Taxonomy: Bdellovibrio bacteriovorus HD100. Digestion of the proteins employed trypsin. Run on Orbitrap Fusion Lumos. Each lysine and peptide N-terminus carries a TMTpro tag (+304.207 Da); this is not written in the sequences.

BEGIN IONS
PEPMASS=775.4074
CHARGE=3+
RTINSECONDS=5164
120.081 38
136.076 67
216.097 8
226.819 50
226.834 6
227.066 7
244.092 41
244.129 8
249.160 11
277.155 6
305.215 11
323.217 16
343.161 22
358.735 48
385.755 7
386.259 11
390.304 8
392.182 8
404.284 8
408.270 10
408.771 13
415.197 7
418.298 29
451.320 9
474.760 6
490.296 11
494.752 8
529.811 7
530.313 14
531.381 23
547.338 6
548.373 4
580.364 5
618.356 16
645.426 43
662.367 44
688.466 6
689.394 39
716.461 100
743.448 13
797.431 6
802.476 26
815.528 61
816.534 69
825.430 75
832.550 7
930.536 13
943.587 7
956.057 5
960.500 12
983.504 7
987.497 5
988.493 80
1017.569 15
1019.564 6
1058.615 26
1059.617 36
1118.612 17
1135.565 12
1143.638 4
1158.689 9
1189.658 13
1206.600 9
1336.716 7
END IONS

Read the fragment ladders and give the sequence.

The precursor appears at m/z 775.4074 with charge 3+; its neutral mass is 2323.200 Da.

We read the y series from the C-terminus, starting from water plus a proton (19.018):
y 490.296: +471.278 = a stretch of undetermined residues
y 618.356: +128.060 = Q
y 689.394: +71.038 = A
y 802.476: +113.082 = L/I
y 930.536: +128.060 = Q
y 1017.569: +87.033 = S
y 1118.612: +101.043 = T
y 1189.658: +71.046 = A
y 1336.716: +147.058 = F
Last y ion to whole peptide (MH+): 987.49 = a stretch of undetermined residues

b fragments, read from the N-terminus, starting with one proton (1.007):
b1 418.298: +417.291 = L/I with the terminal +304.21
b2 547.338: +129.040 = E
b3 662.367: +115.029 = D
b4 825.430: +163.063 = Y
b5 988.493: +163.063 = Y
b6 1135.565: +147.072 = F
b7 1206.600: +71.035 = A

That gives LEDYYFATSQLAQ[471.278 Da]; these steps do not settle the rest. Each L may be isoleucine.

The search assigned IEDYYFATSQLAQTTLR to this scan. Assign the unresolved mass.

TTLR weighs 471.281, for the gap of 471.278.
Whole peptide: calculated 2323.202 Da, measured 2323.200.

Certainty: almost certain
Ions assigned: [(490.296, "y4"), (618.356, "y5"), (689.394, "y6"), (802.476, "y7"), (930.536, "y8"), (1017.569, "y9"), (1118.612, "y10"), (1189.658, "y11"), (1336.716, "y12"), (418.298, "b1"), (547.338, "b2"), (662.367, "b3"), (825.430, "b4"), (988.493, "b5"), (1135.565, "b6"), (1206.600, "b7"), (390.304, "a1"), (797.431, "a4"), (960.500, "a5"), (120.081, "F immonium"), (136.076, "Y immonium"), (305.215, "tag ion")]